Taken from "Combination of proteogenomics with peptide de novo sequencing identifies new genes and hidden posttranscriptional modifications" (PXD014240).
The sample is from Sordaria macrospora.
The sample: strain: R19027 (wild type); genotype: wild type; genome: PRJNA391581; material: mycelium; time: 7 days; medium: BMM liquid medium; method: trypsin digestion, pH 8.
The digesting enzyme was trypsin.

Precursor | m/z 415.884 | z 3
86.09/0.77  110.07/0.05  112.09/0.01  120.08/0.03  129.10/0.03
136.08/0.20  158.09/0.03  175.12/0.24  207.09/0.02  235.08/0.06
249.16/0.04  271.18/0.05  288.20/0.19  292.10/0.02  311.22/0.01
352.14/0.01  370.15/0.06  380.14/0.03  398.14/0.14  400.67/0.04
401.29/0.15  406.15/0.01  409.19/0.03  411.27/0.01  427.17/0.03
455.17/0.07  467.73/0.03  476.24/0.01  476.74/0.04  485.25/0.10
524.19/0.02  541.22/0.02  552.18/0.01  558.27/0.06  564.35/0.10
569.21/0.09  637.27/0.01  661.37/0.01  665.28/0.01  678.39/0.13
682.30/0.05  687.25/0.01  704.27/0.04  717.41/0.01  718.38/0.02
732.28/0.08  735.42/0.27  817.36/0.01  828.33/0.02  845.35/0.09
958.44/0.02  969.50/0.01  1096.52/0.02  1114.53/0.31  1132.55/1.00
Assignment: LYD[Dehydrated]HGNYLLR
Estimated confidence: 90%
Calculated mass: 1244.6302 Da; Intensity explained: 66%; Cleavages seen: 8 of 9; Source protein: DNA ligase (SMACR_00082, A0A8S8ZKB7); Observed mass: 1244.630 Da
Peak assignments:
86.09/0.77 [none]  110.07/0.05 [immonium H]  112.09/0.01 [immonium R-NH3]  120.08/0.03 [none]  129.10/0.03 [none]
136.08/0.20 [immonium Y]  158.09/0.03 [y1-NH3]  175.12/0.24 [y1]  207.09/0.02 [D[Dehydrated]H-CO internal]  235.08/0.06 [D[Dehydrated]H internal]
249.16/0.04 [a2]  271.18/0.05 [y2-NH3]  288.20/0.19 [y2]  292.10/0.02 [D[Dehydrated]HG internal]  311.22/0.01 [none]
352.14/0.01 [none]  370.15/0.06 [none]  380.14/0.03 [none]  398.14/0.14 [YD[Dehydrated]H internal]  400.67/0.04 [none]
401.29/0.15 [y3]  406.15/0.01 [D[Dehydrated]HGN internal]  409.19/0.03 [none]  411.27/0.01 [none]  427.17/0.03 [none]
455.17/0.07 [YD[Dehydrated]HG internal]  467.73/0.03 [none]  476.24/0.01 [y8-H2O(2+)]  476.74/0.04 [y8-NH3(2+)]  485.25/0.10 [y8(2+)]
524.19/0.02 [none]  541.22/0.02 [none]  552.18/0.01 [none]  558.27/0.06 [y9-NH3(2+)]  564.35/0.10 [y4]
569.21/0.09 [none]  637.27/0.01 [none]  661.37/0.01 [y5-NH3]  665.28/0.01 [none]  678.39/0.13 [y5]
682.30/0.05 [b6]  687.25/0.01 [none]  704.27/0.04 [none]  717.41/0.01 [none]  718.38/0.02 [y6-NH3]
732.28/0.08 [none]  735.42/0.27 [y6]  817.36/0.01 [a7]  828.33/0.02 [b7-NH3]  845.35/0.09 [b7]
958.44/0.02 [b8]  969.50/0.01 [y8]  1096.52/0.02 [none]  1114.53/0.31 [none]  1132.55/1.00 [y9]